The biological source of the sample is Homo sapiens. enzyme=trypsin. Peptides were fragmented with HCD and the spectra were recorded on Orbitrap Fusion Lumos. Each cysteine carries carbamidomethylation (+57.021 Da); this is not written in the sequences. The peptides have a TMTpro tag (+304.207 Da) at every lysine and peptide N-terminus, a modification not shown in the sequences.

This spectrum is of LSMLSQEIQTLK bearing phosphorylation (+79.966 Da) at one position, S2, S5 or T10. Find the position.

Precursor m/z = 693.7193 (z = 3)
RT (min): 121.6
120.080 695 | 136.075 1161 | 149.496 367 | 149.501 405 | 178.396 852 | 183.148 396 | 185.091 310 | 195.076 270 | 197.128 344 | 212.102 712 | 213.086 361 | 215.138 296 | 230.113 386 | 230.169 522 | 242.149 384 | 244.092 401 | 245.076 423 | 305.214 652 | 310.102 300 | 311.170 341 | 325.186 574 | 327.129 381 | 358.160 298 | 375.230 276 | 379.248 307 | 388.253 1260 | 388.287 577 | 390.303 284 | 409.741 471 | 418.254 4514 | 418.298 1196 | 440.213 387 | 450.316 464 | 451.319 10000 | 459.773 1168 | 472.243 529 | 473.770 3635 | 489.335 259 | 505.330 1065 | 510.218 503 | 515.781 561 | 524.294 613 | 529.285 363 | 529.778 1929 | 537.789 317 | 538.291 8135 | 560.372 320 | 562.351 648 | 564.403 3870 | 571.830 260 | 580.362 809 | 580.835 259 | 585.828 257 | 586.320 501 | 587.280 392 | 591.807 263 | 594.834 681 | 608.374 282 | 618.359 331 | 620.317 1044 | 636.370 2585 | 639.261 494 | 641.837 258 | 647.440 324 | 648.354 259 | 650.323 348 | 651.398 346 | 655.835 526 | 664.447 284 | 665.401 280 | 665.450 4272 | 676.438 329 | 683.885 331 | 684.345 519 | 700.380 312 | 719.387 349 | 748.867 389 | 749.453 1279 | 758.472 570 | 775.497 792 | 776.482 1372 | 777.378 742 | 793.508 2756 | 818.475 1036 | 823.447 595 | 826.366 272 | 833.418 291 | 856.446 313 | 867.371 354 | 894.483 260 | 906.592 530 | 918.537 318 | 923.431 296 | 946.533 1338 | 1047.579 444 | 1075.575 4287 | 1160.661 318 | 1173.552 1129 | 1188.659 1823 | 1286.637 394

A modification at S5 accounts for b2 at 505.330, b3 at 636.370 and b4 at 749.453, whereas one at S2 does not. Compatible with y3 at 665.450, y4 at 793.508 and b7 at 1173.552: S5. Not compatible: T10. Result: site S5, LSMLS(+79.97)QEIQTLK.

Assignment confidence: very strong, 99%
Fragment annotation:
y1	451.319
y2	564.403
y3	665.450
y4	793.508
y5	906.592
b1	418.298
b2	505.330
b3	636.370
b4	749.453
b7	1173.552
b8	1286.637
y3-H2O	647.440
y4-H2O	775.497
y4-NH3	776.482
y4-H2O²⁺	388.253
b3-H2O	618.359
b5-H3PO4	818.475
b6-H3PO4	946.533
b7-H3PO4	1075.575
b8-H3PO4	1188.659
a1	390.303
a3	608.374
internal-TL-H2O	197.128
internal-QT-H2O	212.102
internal-TL	215.138
internal-QT	230.113
internal-IQ	242.149
internal-EIQT	472.243
tag ion	305.214